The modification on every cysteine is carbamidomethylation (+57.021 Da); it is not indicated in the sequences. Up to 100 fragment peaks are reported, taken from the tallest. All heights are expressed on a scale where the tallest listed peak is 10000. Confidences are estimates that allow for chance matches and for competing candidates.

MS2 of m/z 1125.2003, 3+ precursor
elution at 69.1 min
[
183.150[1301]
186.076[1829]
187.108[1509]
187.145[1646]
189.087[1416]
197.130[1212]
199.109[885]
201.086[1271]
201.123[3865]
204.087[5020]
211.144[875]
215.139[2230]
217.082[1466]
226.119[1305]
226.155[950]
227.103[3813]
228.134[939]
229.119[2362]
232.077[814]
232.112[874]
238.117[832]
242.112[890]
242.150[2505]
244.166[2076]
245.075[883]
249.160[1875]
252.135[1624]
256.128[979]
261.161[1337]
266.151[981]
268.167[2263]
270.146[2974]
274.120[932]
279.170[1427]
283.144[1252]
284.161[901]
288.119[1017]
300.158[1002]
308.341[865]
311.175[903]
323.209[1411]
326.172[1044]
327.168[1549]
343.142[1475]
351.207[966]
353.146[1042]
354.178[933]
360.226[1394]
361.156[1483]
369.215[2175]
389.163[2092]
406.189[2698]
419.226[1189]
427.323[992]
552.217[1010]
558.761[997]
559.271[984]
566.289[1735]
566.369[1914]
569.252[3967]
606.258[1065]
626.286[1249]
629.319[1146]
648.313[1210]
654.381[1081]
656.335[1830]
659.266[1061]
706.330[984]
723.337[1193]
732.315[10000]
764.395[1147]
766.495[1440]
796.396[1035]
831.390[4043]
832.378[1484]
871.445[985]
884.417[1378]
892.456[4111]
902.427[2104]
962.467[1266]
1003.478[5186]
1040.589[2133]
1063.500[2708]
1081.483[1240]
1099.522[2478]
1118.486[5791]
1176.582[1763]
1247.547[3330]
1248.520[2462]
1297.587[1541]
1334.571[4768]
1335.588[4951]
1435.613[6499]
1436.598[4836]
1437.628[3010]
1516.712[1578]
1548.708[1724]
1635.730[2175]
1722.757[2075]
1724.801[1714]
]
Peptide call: ATITADTSSNTAYLQLSSLTSEDTAVYYCAR, near certain
Elemental formula: C143H225N37O55S; Monoisotopic mass: 3372.5667 Da; Error: +3.7 ppm; Share of listed intensity explained: 36%; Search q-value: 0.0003; Order not shown by the fragments: A1-T11, A12-Y13, L14-L16, C29-R31
Annotated peaks: b3-H2O 268.17; TAD internal 288.12; b4-H2O 369.22; y3-NH3 389.16; y3 406.19; y4-NH3 552.22; y4 569.25; b7-H2O 656.34; y11-NH3^2 659.27; y5 732.32; y6 831.39; y7 902.43; y8 1003.48; b11 1063.50; y9 1118.49; y10 1247.55; b13 1297.59; y11 1334.57; y12 1435.61; y13 1548.71; y14 1635.73; y15 1722.76

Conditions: Protein digestion was performed with trypsin. MS2 spectra: HCD, acquired on Q Exactive.